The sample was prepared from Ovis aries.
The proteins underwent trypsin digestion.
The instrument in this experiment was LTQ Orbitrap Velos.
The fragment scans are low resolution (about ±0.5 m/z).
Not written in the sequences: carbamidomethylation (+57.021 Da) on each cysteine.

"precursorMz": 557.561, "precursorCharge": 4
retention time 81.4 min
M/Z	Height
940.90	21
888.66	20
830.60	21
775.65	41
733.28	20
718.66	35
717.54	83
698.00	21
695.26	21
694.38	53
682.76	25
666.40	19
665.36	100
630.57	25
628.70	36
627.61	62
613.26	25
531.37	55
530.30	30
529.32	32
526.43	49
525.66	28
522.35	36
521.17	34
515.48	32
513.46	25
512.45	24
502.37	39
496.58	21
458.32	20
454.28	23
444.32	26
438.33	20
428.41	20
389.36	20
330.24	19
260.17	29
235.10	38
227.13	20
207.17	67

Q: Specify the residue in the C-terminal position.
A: Lysine, symbol K.

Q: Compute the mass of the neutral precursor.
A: 2226.215 Da, i.e. (m/z − 1.00728) × 4.

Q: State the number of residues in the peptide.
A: Its length is 19 residues.

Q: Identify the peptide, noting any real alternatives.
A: FSISSDYKLKDILSQLEIK (confidence 0.99)

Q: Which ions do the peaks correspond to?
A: 260.17 [y2] | 389.36 [y3] | 502.37 [y4] | 630.57 [y5] | 717.54 [y6] | 830.60 [y7] | 531.37 [y13+++] | 940.90 [y16++] | 627.61 [y16+++] | 665.36 [y17+++] | 694.38 [y18+++] | 235.10 [b2] | 522.35 [b5] | 330.24 [b3-H2O] | 512.45 [b9-H2O++] | 207.17 [a2] | 718.66 [y6 M+1]